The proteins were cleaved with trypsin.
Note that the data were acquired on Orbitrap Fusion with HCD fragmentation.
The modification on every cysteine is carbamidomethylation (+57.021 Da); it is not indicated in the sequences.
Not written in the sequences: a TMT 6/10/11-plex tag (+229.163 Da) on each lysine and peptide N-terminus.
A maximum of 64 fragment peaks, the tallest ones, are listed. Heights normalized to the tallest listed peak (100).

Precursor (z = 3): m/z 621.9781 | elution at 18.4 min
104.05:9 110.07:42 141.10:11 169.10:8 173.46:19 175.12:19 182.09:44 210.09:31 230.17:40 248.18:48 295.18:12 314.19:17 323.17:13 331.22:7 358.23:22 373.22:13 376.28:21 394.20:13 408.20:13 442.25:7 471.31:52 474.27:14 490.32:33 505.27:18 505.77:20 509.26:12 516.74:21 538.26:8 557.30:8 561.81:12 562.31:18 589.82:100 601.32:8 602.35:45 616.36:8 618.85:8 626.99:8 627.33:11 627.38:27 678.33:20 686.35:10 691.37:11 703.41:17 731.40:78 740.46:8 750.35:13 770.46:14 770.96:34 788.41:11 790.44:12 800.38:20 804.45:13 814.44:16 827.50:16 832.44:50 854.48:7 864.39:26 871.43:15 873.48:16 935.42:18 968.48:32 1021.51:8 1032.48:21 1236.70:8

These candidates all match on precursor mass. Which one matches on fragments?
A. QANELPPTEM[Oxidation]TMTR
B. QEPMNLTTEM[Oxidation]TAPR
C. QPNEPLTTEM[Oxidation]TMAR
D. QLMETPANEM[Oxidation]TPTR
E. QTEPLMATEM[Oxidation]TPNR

It is D, QLMETPANEM[Oxidation]TPTR. Matching b and y ions: 2 for A, 2 for B, 2 for C, 13 for D and 4 for E.

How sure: 99%
What each peak is: 104.05 immonium M | 175.12 y(1) | 230.17 whole tag | 358.23 b(1) | 373.22 y(3) | 471.31 b(2) | 474.27 y(4) | 516.74 y(9)²⁺ | 557.30 y(5)-CH4SO | 602.35 b(3) | 686.35 y(6)-CH4SO | 731.40 b(4) | 750.35 y(6) | 804.45 a(5) | 814.44 b(5)-H2O | 832.44 b(5) | 864.39 y(7) | 871.43 y(8)-CH4SO | 935.42 y(8) | 968.48 y(9)-CH4SO | 1032.48 y(9)